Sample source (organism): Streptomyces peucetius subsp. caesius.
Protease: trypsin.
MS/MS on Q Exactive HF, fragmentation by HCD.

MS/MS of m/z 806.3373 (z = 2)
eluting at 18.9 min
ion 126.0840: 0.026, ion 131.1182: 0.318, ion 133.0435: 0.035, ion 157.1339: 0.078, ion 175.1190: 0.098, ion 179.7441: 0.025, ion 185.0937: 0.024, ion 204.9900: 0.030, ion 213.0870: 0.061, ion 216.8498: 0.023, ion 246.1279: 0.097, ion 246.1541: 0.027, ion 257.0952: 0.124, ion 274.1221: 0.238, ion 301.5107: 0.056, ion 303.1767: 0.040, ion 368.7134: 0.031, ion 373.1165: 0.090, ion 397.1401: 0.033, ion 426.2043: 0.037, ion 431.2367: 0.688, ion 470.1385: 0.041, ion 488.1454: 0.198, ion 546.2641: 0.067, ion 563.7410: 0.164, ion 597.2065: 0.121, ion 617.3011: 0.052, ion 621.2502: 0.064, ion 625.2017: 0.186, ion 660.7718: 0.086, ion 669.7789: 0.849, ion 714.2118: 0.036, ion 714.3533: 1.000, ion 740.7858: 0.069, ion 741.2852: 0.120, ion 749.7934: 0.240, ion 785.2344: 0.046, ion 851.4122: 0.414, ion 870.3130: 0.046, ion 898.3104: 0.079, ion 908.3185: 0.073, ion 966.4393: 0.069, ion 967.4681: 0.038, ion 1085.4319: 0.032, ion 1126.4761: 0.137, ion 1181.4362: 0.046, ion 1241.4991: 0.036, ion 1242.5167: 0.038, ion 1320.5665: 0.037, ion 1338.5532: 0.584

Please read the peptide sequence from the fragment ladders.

The precursor appears at m/z 806.3373 with charge 2+; its neutral mass is 1610.660 Da.

The y series goes from the C-terminus, and its starting value is water plus a proton (19.018):
y1 175.1190: +156.1012 = R
y2 246.1541: +71.0351 = A
y3 303.1767: +57.0226 = G
y 431.2367: +128.0600 = possibly Q, or A + G
y 546.2641: +115.0274 = D
y 617.3011: +71.0370 = A
y 714.3533: +97.0522 = P
y 851.4122: +137.0589 = H
y 966.4393: +115.0271 = D
y 1126.4761: +160.0368 = C(+57.02)
y 1241.4991: +115.0230 = D
y 1338.5532: +97.0541 = P
Spacing between the final y ion and MH+: 273.11 = possibly C(+57.02) + L/I, or S + W

The b series is read from the N-terminus and starts from a proton (1.007):
b2 274.1221: +273.1148 = possibly C(+57.02) + L/I, or S + W
b 898.3104: +624.1883 = a stretch that the mass alone does not identify
b 1181.4362: +283.1258 = possibly P + W

Together the steps give <gap 273.1148>PDC(cam)DHPAD<gap 128.0600>GAR, with each open stretch written as its mass.

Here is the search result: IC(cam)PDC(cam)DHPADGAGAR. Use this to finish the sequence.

- IC(cam): calculated 273.115, observed 273.1148
- GA: calculated 128.059, observed 128.0600
The peptide's calculated mass is 1610.657 Da.

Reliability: very strong, 99%
Ions assigned:
175.1190,y1
246.1541,y2
303.1767,y3
431.2367,y5
546.2641,y6
617.3011,y7
714.3533,y8
851.4122,y9
966.4393,y10
1126.4761,y11
563.7410,y11++
1241.4991,y12
621.2502,y12++
1338.5532,y13
669.7789,y13++
749.7934,y14++
274.1221,b2
898.3104,b7
1181.4362,b10
660.7718,y13-H2O++
740.7858,y14-H2O++
741.2852,y14-NH3++
246.1279,a2
185.0937,internal PD-CO
213.0870,internal PD
373.1165,internal C(cam)PD
488.1454,internal PDC(cam)D
625.2017,internal PDC(cam)DH
133.0435,immonium C(cam)